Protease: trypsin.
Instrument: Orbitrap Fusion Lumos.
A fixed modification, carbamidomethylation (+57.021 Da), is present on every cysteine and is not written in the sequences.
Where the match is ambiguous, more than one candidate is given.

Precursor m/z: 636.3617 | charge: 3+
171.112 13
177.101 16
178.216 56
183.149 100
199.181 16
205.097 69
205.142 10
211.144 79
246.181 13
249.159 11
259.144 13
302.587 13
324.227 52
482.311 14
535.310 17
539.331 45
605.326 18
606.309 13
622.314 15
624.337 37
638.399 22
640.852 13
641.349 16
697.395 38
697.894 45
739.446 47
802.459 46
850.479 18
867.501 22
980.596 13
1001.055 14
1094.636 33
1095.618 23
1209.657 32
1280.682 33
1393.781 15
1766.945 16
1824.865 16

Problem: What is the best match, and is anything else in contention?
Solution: FGVPIIADGGIQTVGHVVK (99%)

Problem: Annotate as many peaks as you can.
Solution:
  171.112 internal GI
  177.101 a2
  183.149 internal PI-CO
  205.097 b2
  211.144 internal PI
  246.181 y2
  324.227 internal PII
  482.311 y4
  535.310 y16^3+
  539.331 y5
  605.326 y12^2+
  638.399 y6
  640.852 y13^2+
  641.349 y13^2+ isotope
  697.395 y14^2+
  697.894 y14^2+ isotope
  739.446 y7
  802.459 y16^2+
  850.479 y8-NH3
  867.501 y8
  980.596 y9
  1094.636 y11
  1209.657 y12
  1280.682 y13
  1393.781 y14